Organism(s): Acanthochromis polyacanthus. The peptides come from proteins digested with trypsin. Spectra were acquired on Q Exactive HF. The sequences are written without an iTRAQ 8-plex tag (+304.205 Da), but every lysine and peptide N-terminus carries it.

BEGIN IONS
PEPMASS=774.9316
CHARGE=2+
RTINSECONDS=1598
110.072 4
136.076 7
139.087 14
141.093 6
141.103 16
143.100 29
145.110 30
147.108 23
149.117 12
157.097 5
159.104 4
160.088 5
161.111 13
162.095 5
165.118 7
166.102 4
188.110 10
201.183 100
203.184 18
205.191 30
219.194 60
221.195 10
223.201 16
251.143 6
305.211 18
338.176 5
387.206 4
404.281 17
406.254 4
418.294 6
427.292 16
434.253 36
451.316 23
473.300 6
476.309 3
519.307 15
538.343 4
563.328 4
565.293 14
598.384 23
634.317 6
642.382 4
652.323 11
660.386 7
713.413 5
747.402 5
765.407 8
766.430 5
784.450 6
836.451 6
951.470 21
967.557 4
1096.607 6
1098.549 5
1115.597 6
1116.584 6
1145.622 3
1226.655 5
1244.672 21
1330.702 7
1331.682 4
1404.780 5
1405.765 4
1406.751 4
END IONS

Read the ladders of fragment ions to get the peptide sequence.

The neutral mass of the precursor (m/z 774.9316, 2+) is 1547.849 Da.

y-ion series, C-terminus onward, starting at 19.018 (water plus a proton):
y1 451.316: +432.298 = K(+304.21)
y2 598.384: +147.068 = F
y3 713.413: +115.029 = D
y4 784.450: +71.037 = A
y? 1115.597: +331.147 = a gap, left open
Gap from the last y ion to MH+: 433.26 = E with the terminal +304.21

b series from the N-terminal end, starting value H+ (1.007):
b1 434.253: +433.246 = E with the terminal +304.21
b2 565.293: +131.040 = M
b3 652.323: +87.030 = S
b4 765.407: +113.084 = L/I
b5 836.451: +71.044 = A
b6 951.470: +115.019 = D
b7 1098.549: +147.079 = F
Between the last b ion and the whole peptide (MH+ - H2O): 432.30 = K(+304.21)

Calculated mass 1547.848 Da; matched peptide EMSLADFK. The ladders do not distinguish L from I.

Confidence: almost certain, 99%
Ions assigned:
  305.211 cleaved tag
  406.254 a1
  434.253 b1
  451.316 y1
  565.293 b2
  598.384 y2
  634.317 b3-H2O
  652.323 b3
  713.413 y3
  747.402 b4-H2O
  765.407 b4
  784.450 y4
  836.451 b5
  951.470 b6
  1098.549 b7
  1115.597 y7